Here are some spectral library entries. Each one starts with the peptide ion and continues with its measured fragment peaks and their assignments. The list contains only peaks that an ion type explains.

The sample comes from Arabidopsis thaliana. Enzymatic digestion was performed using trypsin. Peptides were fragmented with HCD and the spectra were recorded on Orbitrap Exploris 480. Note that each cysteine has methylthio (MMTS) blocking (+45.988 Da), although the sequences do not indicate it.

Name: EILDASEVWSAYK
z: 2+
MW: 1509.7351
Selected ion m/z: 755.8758
# MZ;I(rel) (%);ion
1268.618;34;y11
1155.536;41;y10
1040.508;29;y9
969.471;32;y8
882.437;12;y7
753.396;15;y6
654.326;28;y5
468.247;25;y4
453.236;9;b4-H2O
403.146;3;int. DASE
387.189;4;int. LDAS
381.215;6;y3
338.208;9;b3-H2O
316.151;4;int. SEV
310.176;9;y2
300.156;4;int. LDA
243.135;37;b2
229.119;21;int. LD
225.124;8;b2-H2O
217.083;4;int. SE
215.140;100;a2
201.125;8;int. LD-CO
159.092;11;immonium W
159.077;5;int. AS
147.113;8;y1
136.076;14;immonium Y
130.087;6;y1-NH3
129.103;12;y1-H2O
Probability correct: 0.99

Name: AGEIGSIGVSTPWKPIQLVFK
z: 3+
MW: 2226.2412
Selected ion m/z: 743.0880
# MZ;I(rel) (%);ion
1443.838;23;y12
1356.809;8;y11
1255.760;53;y10
985.577;15;y18++
972.630;9;y8
929.037;48;y17++
900.530;12;y16++
857.517;12;y15++ M+1
857.009;8;y15++
844.531;40;y7
800.468;43;y14++
771.959;10;y13++
678.908;9;y11++
628.383;21;y10++
412.235;17;int. PWK
393.251;10;y3
371.193;8;b4
343.198;16;a4
315.167;10;int. GSIG
300.157;8;int. GEI
294.182;39;y2
284.140;15;int. PW
258.146;9;int. IGS
258.109;100;b3
243.135;11;int. EI
240.135;9;int. IGS-H2O
230.114;11;a3
215.139;15;int. EI-CO
197.129;12;y3++
187.072;23;int. GE
147.113;19;y1
129.103;28;y1-H2O
129.066;57;b2
120.081;11;immonium F
Probability correct: 0.99

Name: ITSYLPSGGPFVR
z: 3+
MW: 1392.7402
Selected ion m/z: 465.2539
# MZ;I(rel) (%);ion
816.438;90;y8
798.427;98;y8-H2O
719.385;100;y7
701.375;10;y7-H2O
632.353;77;y6
578.321;9;b5
575.331;18;y5
560.310;8;b5-H2O
550.324;7;a5
518.310;35;y4
447.225;21;b4-H2O
421.257;26;y3
408.723;30;y8++
364.187;7;int. SYL
352.151;34;int. TSY
334.140;49;int. TSY-H2O
284.161;29;b3-H2O
274.189;11;y2
259.659;32;y4++
251.103;34;int. SY
223.108;40;int. SY-CO
215.140;28;b2
197.129;12;b2-H2O
189.087;8;int. TS
187.145;39;a2
185.093;8;int. PS
175.119;26;y1
167.082;8;int. PS-H2O
157.097;16;int. PS-CO
136.076;82;immonium Y
120.081;26;immonium F
Probability correct: 0.99

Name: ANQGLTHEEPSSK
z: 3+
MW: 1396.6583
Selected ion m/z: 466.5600
# MZ;I(rel) (%);ion
1084.537;20;y10
914.423;49;y8
813.376;29;y7
676.312;49;y6
658.304;17;y6-H2O
655.309;29;y12-NH3++
598.286;55;y11-NH3++
597.792;40;y11-H2O++
547.273;25;y5
542.768;80;y10++
529.264;16;y5-H2O
514.259;16;y9++
457.714;73;y8++
418.230;100;y4
407.191;60;y7++
321.177;29;y3
243.110;18;int. NQ
239.116;17;int. TH
234.145;37;y2
209.619;19;y4++
186.088;53;b2
169.061;66;b2-NH3
147.113;76;y1
130.087;27;y1-NH3
129.103;64;y1-H2O
Probability correct: 0.99

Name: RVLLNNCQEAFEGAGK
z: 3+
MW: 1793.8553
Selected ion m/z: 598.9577
# MZ;I(rel) (%);ion
970.468;14;b8-NH3
936.442;27;y9
919.428;14;y9-NH3
859.427;30;b7
808.386;48;y8
790.371;16;y8-H2O
710.430;100;b6
693.407;19;b6-NH3
682.442;13;a6
679.341;70;y7
608.305;33;y6
596.389;63;b5
558.772;14;b9++
482.349;51;b4
461.237;31;y5
443.228;14;y5-H2O
369.260;47;b3
355.721;14;b6++
332.194;50;y4
278.063;14;int. CQ
275.172;13;y3
256.179;14;b2
204.135;31;y2
147.113;17;y1
130.087;19;y1-NH3
129.103;57;y1-H2O
120.081;35;immonium F
Probability correct: 0.99

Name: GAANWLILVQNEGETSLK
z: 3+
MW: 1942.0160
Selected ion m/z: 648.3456
# MZ;I(rel) (%);ion
1217.651;25;y11
1104.555;32;y10
1005.486;49;y9
988.460;77;y9-NH3
877.425;87;y8
822.456;19;b8-NH3
763.388;51;y7
726.397;29;b7
709.368;55;b7-NH3
634.343;100;y6
596.283;27;b6-NH3
494.242;37;y9-H2O++
448.279;32;y4
414.214;19;int. NWL
347.230;30;y3
228.135;21;int. VQ
227.176;20;int. LI
201.124;18;int. SL
199.182;20;int. LI-CO
159.092;29;immonium W
147.113;37;y1
130.087;20;y1-NH3
129.103;40;y1-H2O
129.066;51;b2
Probability correct: 0.99